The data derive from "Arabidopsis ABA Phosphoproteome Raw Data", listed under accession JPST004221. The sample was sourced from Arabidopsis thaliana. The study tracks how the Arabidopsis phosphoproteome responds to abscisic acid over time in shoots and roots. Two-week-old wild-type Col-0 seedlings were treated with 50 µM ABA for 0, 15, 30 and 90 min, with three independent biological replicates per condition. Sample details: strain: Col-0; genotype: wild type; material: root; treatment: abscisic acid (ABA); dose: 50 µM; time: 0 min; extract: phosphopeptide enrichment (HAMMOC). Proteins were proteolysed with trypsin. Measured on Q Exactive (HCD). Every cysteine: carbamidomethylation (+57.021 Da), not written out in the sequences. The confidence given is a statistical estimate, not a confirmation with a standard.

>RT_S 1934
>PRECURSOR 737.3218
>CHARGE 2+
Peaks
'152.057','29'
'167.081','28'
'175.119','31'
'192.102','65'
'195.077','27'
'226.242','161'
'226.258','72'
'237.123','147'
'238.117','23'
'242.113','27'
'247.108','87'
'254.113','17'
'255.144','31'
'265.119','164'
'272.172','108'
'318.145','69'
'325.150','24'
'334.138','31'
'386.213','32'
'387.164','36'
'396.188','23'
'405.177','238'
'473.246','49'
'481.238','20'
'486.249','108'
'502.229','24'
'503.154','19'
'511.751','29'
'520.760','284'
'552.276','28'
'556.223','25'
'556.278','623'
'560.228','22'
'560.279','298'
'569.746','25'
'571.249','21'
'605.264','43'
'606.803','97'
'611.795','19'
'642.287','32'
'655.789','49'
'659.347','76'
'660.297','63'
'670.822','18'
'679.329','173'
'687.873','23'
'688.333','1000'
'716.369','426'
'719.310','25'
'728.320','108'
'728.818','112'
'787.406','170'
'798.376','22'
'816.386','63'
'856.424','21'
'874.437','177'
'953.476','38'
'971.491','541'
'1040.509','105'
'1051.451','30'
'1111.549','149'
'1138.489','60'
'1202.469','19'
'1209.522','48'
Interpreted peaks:
175.119,y1+
237.123,a2+
247.108,b2-H2O+
255.144,y2-NH3+
265.119,b2+
272.172,y2+
318.145,b3-H2O+
386.213,y3+
405.177,b4-H3PO4+
473.246,y4+
486.249,y10++
502.229,b5-H3PO4+
503.154,b4+
520.760,y11-H3PO4++
556.278,y12-H3PO4++
560.279,y5+
569.746,y11++
605.264,y12++
606.803,y13-H3PO4++
655.789,y13++
659.347,y6+
660.297,b7-H3PO4+
688.333,parent-H3PO4++
716.369,y7+
728.320,parent-H2O++
728.818,parent-H2O++ iso1
787.406,y8+
816.386,b9-H3PO4+
856.424,y9-H2O+
874.437,y9+
953.476,y10-H2O+
971.491,y10+
1040.509,y11-H3PO4+
1111.549,y12-H3PO4+
1138.489,y11+
1202.469,b12+
1209.522,y12+
Peptide: YTAS(ph)PSAGVSSNPR, confident, 99%
Mods: phosphorylation on S4 | Formula: C58H93N18O25P | Calculated monoisotopic mass: 1472.6297 Da | Share of listed intensity explained: 84% | Bond coverage: 13 of 13 | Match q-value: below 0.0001 | Organism: Arabidopsis thaliana | Precursor neutral mass: 1472.629 Da